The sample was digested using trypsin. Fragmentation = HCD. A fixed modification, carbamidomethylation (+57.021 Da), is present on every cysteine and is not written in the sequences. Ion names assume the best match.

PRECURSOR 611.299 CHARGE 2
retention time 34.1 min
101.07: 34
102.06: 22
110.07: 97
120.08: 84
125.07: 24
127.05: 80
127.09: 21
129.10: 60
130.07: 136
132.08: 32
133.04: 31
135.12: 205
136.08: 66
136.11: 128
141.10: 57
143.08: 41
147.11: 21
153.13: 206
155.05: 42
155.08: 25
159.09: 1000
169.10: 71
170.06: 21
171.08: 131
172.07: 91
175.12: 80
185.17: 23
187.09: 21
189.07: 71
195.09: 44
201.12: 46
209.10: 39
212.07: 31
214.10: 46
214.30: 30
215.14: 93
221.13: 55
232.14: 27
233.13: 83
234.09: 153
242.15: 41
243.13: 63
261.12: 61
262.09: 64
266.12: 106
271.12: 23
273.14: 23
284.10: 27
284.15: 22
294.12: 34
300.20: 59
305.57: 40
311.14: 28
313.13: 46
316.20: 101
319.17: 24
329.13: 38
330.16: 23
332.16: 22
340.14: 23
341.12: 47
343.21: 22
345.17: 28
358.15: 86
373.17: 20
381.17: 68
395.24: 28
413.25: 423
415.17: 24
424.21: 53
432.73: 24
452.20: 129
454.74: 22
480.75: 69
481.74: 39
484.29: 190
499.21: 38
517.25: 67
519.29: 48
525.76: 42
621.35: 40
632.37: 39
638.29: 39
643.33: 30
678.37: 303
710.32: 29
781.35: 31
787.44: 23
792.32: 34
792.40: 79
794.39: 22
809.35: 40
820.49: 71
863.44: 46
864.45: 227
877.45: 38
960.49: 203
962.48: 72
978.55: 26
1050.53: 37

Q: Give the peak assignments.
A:
153.13 y_1 +K[+6.0201]
316.20 y_2 +Y
413.25 y_3 +P
484.29 y_4 +A
621.35 y_5 +H
678.37 y_6 +G
864.45 y_7 +W
432.73 y_7 2+
1050.53 y_8 +W
525.76 y_8 2+
172.07 b_2 +GN
358.15 b_3 +W
809.35 b_7
135.12 y_1-H2O
136.11 y_1-NH3
395.24 y_3-H2O
424.21 y_7-NH3 2+
517.25 y_8-NH3 2+
155.05 b_2-NH3
340.14 b_3-H2O
341.12 b_3-NH3
792.32 b_7-NH3
330.16 a_3
781.35 a_7
141.10 int AP-CO
169.10 int AP
195.09 int GH
209.10 int HA
233.13 int PY-CO
261.12 int PY
266.12 int GHA
332.16 int APY
345.17 int WW-CO
373.17 int WW
381.17 int WGH
452.20 int WGHA
110.07 imm. H
136.08 imm. Y
159.09 imm. W

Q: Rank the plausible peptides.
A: GNWWGHAPYK[+6.0201], 99%

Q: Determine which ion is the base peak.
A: m/z 159.09 is assigned as imm. W, that is, the immonium ion of tryptophan.

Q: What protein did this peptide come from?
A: Cysteine-rich secretory protein LCCL domain-containing 1 (Crispld1, Q8CGD2), residues 210 to 219.

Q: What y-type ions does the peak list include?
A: y1, y2, y3, y4, y5, y6, y7 and y8.